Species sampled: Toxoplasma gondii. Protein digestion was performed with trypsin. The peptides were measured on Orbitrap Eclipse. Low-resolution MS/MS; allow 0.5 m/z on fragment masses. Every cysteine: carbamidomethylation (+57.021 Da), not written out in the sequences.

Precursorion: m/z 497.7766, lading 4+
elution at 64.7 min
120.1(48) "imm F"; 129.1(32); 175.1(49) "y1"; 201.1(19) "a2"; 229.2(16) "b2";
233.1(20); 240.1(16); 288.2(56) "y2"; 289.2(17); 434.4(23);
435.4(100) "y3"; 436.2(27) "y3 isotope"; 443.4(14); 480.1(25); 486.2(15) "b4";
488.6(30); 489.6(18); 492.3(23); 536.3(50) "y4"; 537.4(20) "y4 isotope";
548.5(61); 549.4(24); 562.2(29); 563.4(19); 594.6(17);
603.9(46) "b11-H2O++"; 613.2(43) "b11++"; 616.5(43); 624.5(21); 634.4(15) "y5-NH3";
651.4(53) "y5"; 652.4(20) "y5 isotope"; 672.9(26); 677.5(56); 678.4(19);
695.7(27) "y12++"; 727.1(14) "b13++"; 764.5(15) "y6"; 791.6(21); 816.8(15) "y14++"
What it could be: {"VEKELGDRPVTLDTFLR": 0.99}
Matched intensity: 54%
Source protein: Calmodulin (TGME49_226040, A0A125YWI5)
Position in protein: 47-63
Precursor neutral mass: 1987.077 Da
Order taken from the database: V1-E2, G6-T11